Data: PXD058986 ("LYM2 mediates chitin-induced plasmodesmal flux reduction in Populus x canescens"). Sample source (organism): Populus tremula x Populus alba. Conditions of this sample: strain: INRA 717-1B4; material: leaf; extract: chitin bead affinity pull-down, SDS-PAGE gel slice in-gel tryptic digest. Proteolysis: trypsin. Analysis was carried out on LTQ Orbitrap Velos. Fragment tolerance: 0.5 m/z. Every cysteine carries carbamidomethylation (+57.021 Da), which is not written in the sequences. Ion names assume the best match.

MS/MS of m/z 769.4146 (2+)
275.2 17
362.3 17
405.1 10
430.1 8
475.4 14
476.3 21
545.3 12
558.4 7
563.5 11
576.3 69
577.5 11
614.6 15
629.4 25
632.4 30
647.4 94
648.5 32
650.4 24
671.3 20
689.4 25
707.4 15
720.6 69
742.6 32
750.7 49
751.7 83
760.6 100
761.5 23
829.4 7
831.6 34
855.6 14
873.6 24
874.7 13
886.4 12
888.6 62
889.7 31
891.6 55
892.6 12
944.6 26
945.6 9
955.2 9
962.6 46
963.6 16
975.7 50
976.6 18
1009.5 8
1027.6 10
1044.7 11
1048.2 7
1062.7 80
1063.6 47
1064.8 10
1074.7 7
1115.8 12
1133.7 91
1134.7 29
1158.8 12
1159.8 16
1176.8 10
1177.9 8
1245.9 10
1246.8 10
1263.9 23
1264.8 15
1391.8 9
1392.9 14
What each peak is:
275.2 y3
362.3 y4
475.4 y5
476.3 b5
545.3 b6-H2O
563.5 b6
576.3 y6
577.5 y6+i
629.4 y7-H2O
632.4 b7-H2O
647.4 y7
648.5 y7+i
650.4 b7
689.4 b8-H2O
707.4 b8
831.6 y9
873.6 b10-H2O
874.7 b10-H2O+i
888.6 y10
889.7 y10+i
891.6 b10
892.6 b10+i
944.6 b11-H2O
945.6 b11-H2O+i
962.6 b11
963.6 b11+i
975.7 y11
976.6 y11+i
1044.7 y12-H2O
1062.7 y12
1133.7 y13
1134.7 y13+i
1158.8 b13-H2O
1176.8 b13
1177.9 b13+i
1246.8 y14
1263.9 b14
1264.8 b14+i
1391.8 b16
Possible identities:
  GSFIASSGALATLSGAK, confident, 99%
Modifications: none; Mass error: -0.1 ppm; Explained intensity: 65%; Backbone bonds with an ion: 12 of 16; Order not shown by the fragments: G1-F3, A9-L10, G15-A16